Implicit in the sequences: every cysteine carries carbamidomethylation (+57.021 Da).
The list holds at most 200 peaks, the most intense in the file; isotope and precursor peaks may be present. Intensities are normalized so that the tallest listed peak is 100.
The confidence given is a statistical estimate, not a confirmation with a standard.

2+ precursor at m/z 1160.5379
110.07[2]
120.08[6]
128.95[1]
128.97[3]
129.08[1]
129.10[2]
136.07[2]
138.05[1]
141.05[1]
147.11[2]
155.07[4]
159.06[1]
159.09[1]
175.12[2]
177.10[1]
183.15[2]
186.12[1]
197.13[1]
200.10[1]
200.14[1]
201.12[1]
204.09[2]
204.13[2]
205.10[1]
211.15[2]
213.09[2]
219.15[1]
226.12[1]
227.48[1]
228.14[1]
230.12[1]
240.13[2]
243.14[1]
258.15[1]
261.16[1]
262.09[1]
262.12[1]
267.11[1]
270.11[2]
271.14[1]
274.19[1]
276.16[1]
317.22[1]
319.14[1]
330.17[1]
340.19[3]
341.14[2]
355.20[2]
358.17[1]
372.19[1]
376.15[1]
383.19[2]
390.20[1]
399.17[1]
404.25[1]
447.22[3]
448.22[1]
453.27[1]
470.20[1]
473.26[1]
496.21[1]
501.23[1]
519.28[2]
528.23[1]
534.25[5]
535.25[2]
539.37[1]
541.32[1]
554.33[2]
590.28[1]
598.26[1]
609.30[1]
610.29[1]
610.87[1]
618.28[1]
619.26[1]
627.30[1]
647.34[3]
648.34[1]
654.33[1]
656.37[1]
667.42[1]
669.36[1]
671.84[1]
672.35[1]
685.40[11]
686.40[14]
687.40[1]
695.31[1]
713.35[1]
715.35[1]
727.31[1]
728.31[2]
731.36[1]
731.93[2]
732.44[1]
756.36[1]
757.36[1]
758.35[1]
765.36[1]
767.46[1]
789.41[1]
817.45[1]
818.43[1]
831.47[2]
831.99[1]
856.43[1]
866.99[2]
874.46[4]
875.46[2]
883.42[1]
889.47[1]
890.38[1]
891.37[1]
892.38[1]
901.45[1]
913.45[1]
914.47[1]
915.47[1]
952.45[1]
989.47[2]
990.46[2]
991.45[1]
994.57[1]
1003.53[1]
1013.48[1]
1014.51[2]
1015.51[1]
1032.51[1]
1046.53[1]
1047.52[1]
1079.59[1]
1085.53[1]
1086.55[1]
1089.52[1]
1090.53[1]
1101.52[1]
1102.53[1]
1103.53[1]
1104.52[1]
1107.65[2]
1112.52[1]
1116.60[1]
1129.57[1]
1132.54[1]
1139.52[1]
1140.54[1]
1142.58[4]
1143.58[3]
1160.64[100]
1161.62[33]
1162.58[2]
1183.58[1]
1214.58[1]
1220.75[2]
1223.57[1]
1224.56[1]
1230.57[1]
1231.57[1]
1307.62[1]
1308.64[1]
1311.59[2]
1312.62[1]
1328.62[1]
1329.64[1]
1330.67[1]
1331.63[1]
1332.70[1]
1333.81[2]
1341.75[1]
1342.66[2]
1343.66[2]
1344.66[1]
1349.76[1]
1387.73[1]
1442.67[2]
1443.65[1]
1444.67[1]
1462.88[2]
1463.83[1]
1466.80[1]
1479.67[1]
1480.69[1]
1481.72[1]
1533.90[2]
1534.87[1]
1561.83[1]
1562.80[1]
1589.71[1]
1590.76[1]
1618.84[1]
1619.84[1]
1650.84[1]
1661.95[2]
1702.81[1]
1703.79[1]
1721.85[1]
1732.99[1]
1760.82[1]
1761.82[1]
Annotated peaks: 120.08 -> imm. F, 129.10 -> y1-H2O, 136.07 -> imm. Y, 147.11 -> y1, 186.12 -> y2-H2O, 204.13 -> y2, 317.22 -> y3, 376.15 -> b3, 519.28 -> y5, 618.28 -> b5, 713.35 -> b6-H2O, 715.35 -> y7-NH3, 731.36 -> b6, 789.41 -> y8, 952.45 -> y9, 991.45 -> b8-H2O, 1112.52 -> y10, 1311.59 -> y12, 1442.67 -> y13, 1589.71 -> y14, 1702.81 -> y15
Top hit: DYPLELFMAQCYGNVSDLGK
Probability correct: 0.90
Calculated mass: 2319.0552 Da
Explained intensity: 8%
Bond coverage: 12 of 19
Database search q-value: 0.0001
Residues whose order the peaks leave open: D1-P3, L4-E5, A9-Q10, G13-V15, S16-D17

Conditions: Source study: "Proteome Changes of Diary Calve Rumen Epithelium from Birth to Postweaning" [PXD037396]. The sample comes from Bos taurus. Peptides were generated by digestion with trypsin. Peptides were fragmented with HCD and the spectra were recorded on Q Exactive HF.